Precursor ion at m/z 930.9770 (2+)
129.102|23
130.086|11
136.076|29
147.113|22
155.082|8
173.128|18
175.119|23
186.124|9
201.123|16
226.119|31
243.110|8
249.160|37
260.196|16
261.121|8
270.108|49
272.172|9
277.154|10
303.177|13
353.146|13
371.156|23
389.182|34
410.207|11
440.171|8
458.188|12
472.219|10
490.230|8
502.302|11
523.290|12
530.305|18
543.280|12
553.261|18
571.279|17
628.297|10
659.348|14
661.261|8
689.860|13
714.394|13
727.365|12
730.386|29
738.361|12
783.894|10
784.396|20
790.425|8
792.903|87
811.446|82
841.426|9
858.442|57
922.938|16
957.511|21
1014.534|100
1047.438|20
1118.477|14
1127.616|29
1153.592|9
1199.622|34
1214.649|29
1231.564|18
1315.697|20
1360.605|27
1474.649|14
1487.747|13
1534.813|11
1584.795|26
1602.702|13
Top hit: YLPGDTSLGVQAENIQR (very high)
Modified residues: none
Matched intensity: 50%
Backbone bonds with an ion: 13 of 16
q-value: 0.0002
Order taken from the database: Y1-L2, G4-D5, N14-I15
Matched peaks: 1014.534 is y9 | 792.903 is y15^2 | 858.442 is y7 | 270.108 is int(PGD) | 249.160 is a2 | 136.076 is immonium Y | 730.386 is y6 | 1127.616 is y10 | 1214.649 is y11 | 1584.795 is y15 | 371.156 is int(PGDT) | 175.119 is y1 | 957.511 is y8 | 784.396 is y15-NH3^2 | 1315.697 is y12 | 530.305 is y4 | 659.348 is y5 | 1487.747 is y14 | 303.177 is y2 | 458.188 is int(PGDTS) | 783.894 is y15-H2O^2 | 277.154 is b2 | 155.082 is int(PG)
Likely co-fragmented peptide: SLADEERMDALENQLK, 2+, precursor 931.45. Ions: 147.113 is y1 | 201.123 is b2 | 260.196 is y2 | 502.302 is y4 | 1047.438 is b9 | 1118.477 is b10 | 1231.564 is b11 | 1360.605 is b12 | 1474.649 is b13 | 1602.702 is b14

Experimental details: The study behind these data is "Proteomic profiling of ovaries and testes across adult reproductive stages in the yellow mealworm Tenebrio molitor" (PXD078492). Sample organism: Tenebrio molitor. The peptides come from proteins digested with trypsin. Acquisition details: instrument Q Exactive HF, fragmentation HCD.